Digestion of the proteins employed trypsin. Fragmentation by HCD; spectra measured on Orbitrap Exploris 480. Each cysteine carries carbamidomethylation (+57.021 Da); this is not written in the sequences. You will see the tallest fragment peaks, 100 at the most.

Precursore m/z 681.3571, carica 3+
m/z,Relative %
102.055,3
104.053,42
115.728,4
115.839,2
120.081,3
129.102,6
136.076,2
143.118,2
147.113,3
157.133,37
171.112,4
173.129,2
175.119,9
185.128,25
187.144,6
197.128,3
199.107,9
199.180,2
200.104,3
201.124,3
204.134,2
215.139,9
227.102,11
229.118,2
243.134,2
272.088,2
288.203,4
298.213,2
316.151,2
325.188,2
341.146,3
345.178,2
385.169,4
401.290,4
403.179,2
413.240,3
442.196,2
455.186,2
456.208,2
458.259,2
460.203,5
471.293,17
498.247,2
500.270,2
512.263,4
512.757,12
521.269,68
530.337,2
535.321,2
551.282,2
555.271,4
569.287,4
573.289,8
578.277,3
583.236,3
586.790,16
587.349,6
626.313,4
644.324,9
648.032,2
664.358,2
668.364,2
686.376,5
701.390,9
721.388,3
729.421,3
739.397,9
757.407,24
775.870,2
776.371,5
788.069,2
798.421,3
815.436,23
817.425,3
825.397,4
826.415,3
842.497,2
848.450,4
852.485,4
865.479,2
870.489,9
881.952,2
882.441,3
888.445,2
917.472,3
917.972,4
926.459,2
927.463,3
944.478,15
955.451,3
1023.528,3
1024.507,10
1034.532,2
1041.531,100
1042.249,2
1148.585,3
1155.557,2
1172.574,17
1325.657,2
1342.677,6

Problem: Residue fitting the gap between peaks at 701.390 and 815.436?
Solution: Gap of 114.046 observed, consistent with residue mass 114.043 for asparagine (N).

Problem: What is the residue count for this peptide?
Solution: 19 residues in total.

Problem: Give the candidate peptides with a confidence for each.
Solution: AIIDSSLGIMPENNGEIIR (prob. 99%)

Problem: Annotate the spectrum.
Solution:
175.12	y1
288.20	y2
401.29	y3
587.35	y5
701.39	y6
815.44	y7
944.48	y8
1041.53	y9
521.27	y9^2
1172.57	y10
586.79	y10^2
1342.68	y12
185.13	b2
298.21	b3
413.24	b4
500.27	b5
757.41	b8
870.49	b9
926.46	y8-H2O
1023.53	y9-H2O
1024.51	y9-NH3
512.26	y9-H2O^2
512.76	y9-NH3^2
578.28	y10-NH3^2
1325.66	y12-NH3
569.29	b6-H2O
739.40	b8-H2O
852.49	b9-H2O
157.13	a2
842.50	a9
143.12	internal LG-CO
171.11	internal LG
173.13	internal SL-CO
199.11	internal PE-CO
201.12	internal SL
215.14	internal EI-CO
227.10	internal PE
229.12	internal ID
243.13	internal EI
316.15	internal IDS
341.15	internal PEN
345.18	internal SSLG
403.18	internal IDSS
455.19	internal PENN
102.06	imm(E)
104.05	imm(M)

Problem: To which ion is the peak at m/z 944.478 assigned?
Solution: The identity of the m/z 944.478 peak is y8: the last 8 residues (ENNGEIIR), charge 1+.

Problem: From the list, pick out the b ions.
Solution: b2, b3, b4, b5, b8 and b9.

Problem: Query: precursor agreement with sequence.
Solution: Theoretical m/z 681.3577; mass error -0.9 ppm.